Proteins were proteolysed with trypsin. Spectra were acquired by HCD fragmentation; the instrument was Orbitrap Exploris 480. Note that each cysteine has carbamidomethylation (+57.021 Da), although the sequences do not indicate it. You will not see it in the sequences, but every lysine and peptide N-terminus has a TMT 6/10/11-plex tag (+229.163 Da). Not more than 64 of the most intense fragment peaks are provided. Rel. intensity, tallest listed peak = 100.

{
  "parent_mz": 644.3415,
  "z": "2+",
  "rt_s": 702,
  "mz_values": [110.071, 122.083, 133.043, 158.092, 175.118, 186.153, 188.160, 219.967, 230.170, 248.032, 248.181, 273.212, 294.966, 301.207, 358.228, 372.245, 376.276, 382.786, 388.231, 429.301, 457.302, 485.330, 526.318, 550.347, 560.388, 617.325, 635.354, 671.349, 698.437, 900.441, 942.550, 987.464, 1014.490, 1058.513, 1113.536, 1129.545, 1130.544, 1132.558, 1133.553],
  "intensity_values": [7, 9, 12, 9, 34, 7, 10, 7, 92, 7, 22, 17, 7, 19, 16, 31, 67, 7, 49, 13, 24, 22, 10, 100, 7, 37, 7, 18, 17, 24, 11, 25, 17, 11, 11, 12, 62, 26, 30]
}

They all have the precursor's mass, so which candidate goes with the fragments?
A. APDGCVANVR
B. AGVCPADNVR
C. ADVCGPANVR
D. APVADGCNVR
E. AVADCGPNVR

Option: B; peptide: AGVCPADNVR. How many b and y ions match? 7 for A, 11 for B, 7 for C, 7 for D and 7 for E.

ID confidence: probable, 90%
Peak identities: {"133.043": "C(cam) immonium", "158.092": "y1-NH3", "175.118": "y1", "230.170": "intact tag", "273.212": "a1", "301.207": "b1", "358.228": "b2", "388.231": "y3", "429.301": "a3", "457.302": "b3", "617.325": "b4", "671.349": "y6", "900.441": "b7", "987.464": "y9", "1014.490": "b8", "1113.536": "b9"}